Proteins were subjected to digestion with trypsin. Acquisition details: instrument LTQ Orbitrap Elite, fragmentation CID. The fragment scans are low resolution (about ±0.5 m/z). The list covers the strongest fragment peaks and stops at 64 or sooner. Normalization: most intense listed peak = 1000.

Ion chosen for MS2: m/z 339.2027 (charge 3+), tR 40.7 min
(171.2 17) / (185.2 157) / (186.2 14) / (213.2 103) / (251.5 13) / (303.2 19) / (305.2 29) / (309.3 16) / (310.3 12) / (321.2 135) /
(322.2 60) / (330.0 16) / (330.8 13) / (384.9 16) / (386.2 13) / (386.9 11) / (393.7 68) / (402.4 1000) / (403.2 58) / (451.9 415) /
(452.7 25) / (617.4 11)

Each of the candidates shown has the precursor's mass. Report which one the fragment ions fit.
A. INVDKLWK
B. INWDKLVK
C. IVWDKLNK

Option C. The matched b and y ions number 1 for A, 1 for B and 7 for C.

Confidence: almost certain
Fragment assignments: 185.2 a2; 213.2 b2; 402.4 y6^2; 451.9 y7^2